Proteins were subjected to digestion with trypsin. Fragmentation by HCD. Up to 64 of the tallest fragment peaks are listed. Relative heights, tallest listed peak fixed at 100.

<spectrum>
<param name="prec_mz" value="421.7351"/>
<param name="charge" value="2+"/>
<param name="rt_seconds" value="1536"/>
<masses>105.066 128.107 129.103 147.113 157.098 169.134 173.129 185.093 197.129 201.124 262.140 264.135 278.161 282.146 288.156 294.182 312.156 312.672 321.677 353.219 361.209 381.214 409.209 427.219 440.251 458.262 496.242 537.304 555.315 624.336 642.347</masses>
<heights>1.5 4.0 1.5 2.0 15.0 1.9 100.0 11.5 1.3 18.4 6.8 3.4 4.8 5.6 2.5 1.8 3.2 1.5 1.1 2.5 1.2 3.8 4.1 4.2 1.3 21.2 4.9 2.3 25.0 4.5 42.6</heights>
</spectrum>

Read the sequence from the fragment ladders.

With m/z 421.7351 and charge 2+, the precursor has a neutral mass of 841.456 Da.

y series (read from the C-terminus; start 19.018, water plus a proton):
y1 147.113: +128.095 = K
y2 262.140: +115.027 = D
y3 361.209: +99.069 = V
y4 458.262: +97.053 = P
y5 555.315: +97.053 = P
y6 642.347: +87.032 = S
Going from the last y ion to the whole peptide (MH+): 200.12 = a gap consistent with L/I + S, or T + V

The b series is read from the N-terminus and starts from a proton (1.007):
b2 201.124: +200.117 = a gap consistent with L/I + S, or T + V
b3 288.156: +87.032 = S

These steps get as far as <200.117>SPPVDK, leaving the gaps open.

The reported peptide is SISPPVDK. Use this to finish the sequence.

Gap 200.117 -> SI (200.116)
Its calculated mass is 841.455 Da, and the precursor gives 841.456.

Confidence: 0.99
Assigned peaks: 147.11 y1 +K, 262.14 y2 +D, 361.21 y3 +V, 458.26 y4 +P, 555.32 y5 +P, 278.16 y5^2, 642.35 y6 +S, 321.68 y6^2, 201.12 b2 +SI, 288.16 b3 +S, 129.10 y1-H2O, 440.25 y4-H2O, 537.30 y5-H2O, 624.34 y6-H2O, 312.67 y6-H2O^2, 173.13 a2, 157.10 int SP-CO, 169.13 int PV-CO, 185.09 int SP, 197.13 int PV, 264.14 int SPP-H2O, 282.15 int SPP, 294.18 int PPV, 312.16 int PVD, 381.21 int SPPV, 409.21 int PPVD